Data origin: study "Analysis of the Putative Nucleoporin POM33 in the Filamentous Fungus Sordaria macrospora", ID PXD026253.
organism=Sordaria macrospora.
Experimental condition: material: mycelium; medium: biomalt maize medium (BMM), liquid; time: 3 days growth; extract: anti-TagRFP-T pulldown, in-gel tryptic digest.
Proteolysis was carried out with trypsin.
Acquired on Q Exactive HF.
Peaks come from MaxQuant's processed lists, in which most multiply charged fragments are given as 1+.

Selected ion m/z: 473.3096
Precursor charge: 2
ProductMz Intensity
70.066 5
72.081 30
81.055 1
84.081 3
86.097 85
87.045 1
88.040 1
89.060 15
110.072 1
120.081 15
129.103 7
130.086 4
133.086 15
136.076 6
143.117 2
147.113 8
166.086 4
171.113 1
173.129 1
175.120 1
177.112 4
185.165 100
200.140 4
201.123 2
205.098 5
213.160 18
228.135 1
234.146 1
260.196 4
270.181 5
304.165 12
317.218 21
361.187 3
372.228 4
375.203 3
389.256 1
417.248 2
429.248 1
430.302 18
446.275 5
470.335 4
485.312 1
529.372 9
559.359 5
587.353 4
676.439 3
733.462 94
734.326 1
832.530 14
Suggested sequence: LVGFVLGLK (very high, 99%)
PTMs: none
Calculated mass: 944.6059 Da
Intensity explained: 83%
Bond coverage: 8 of 8
Protein match: Eukaryotic translation initiation factor 2 subunit gamma (SMACR_00630, A0A8S8ZV65)
Protein positions: 395-403
Species: Sordaria macrospora
Observed mass: 944.605 Da
Fragment assignments: 72.081 (imm V), 84.081 (imm K-17), 86.097 (imm L/I), 120.081 (imm F), 129.103 (y1-18), 130.086 (y1-17), 143.117 (internal LG-28), 147.113 (y1), 171.113 (internal LG), 185.165 (a2), 205.098 (internal GF), 213.160 (b2), 260.196 (y2), 270.181 (b3), 304.165 (internal VGF), 317.218 (y3), 389.256 (a4), 417.248 (b4), 430.302 (y4), 529.372 (y5), 676.439 (y6), 733.462 (y7), 832.530 (y8)